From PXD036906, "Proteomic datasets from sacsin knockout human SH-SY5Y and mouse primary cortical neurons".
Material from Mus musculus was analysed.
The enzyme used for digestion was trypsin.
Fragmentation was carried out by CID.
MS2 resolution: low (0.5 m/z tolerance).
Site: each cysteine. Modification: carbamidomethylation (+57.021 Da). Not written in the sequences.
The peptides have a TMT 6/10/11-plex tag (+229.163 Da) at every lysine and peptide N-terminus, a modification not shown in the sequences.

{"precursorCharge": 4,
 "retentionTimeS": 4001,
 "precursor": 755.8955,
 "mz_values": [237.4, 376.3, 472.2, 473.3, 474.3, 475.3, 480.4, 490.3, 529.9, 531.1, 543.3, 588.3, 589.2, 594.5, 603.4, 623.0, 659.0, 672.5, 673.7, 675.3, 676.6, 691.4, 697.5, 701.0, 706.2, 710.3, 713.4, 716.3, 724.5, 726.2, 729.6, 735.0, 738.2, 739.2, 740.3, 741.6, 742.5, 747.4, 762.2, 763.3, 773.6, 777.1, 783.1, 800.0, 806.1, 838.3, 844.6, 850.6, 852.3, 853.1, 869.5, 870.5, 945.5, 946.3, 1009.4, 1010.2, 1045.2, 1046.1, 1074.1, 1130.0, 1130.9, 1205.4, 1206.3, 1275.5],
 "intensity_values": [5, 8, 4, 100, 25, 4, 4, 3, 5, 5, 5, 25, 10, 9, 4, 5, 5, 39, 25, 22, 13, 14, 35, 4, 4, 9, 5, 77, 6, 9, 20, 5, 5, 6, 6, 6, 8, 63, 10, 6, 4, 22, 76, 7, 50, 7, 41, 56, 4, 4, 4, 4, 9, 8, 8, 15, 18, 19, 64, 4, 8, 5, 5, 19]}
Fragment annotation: y1 at 376.3, y2 at 473.3, y3 at 588.3, y4 at 675.3, y5 at 762.2, b3 at 844.6, b4++ at 480.4, b5++ at 529.9, b6++ at 594.5, b8++ at 672.5, b9++ at 701.0, b12++ at 852.3, b14++ at 945.5, b16++ at 1009.4, b17++ at 1045.2, b19++ at 1130.0, b2-H2O at 697.5, b10-H2O++ at 742.5, y2 isotope at 474.3, y3 isotope at 589.2, y5 isotope at 763.3
Likeliest peptide: QKEDVEGVGTSDGEGAAGLSSDPK 0.99
Modifications: only the fixed ones
Elemental formula: C118[13C]12H213N30[15N]3O48
Share of listed intensity explained: 36%
Backbone bonds with an ion: 15 of 23
Source protein: Anaphase-promoting complex subunit CDC26 (Cdc26, Q99JP4)
Position in protein: 32-55
Taxon: Mus musculus
Measured neutral mass: 3019.553 Da
Residues whose order the peaks leave open: Q1-E3, G7-V8, T10-D12, G13-E14, G15-A16, G18-L19